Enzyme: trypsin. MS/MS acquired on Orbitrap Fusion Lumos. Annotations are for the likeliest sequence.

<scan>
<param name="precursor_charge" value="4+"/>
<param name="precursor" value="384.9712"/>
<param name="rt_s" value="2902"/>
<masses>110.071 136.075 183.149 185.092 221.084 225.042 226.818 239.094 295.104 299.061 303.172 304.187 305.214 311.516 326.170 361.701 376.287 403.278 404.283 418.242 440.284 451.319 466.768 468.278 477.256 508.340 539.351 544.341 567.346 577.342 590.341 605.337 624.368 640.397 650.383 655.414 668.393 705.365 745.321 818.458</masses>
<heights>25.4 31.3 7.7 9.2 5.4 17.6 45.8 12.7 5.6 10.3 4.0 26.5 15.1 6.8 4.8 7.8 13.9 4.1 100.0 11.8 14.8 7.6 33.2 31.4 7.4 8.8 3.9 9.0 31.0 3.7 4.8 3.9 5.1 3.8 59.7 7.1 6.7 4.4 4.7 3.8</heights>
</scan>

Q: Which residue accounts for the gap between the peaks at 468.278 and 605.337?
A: Here the gap is 137.059, a match for histidine (H) with its residue mass of 137.059.

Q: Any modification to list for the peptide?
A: Yes. The peptide carries the following: a TMTpro tag on the N-terminus.

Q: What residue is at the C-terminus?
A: Arginine, symbol R.

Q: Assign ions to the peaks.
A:
- y7++, 466.77
- b1, 468.28
- imm. Y, 136.08
- y4++, 304.19
- imm. H, 110.07
- tag ion, 305.21
- a1, 440.28
- y6++, 418.24
- y5++, 361.70
- y3-NH3, 477.26
- y7+++, 311.52
- internal PLD, 326.17
- y4-NH3, 590.34
- y5-NH3, 705.37
- b2++, 303.17
- b2, 605.34
- y6-NH3, 818.46
- a2, 577.34

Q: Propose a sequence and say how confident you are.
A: [+304.2071]-YHPLDIYRR (99%)

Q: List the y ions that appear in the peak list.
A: y4, y5, y6 and y7.

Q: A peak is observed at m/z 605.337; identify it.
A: The peak at m/z 605.337 belongs to b2, i.e. the first 2 residues (YH), charge 1+.

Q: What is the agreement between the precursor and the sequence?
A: The theoretical value, m/z 384.9706, yields a relative error of +1.5 ppm.

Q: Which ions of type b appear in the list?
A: b1 and b2.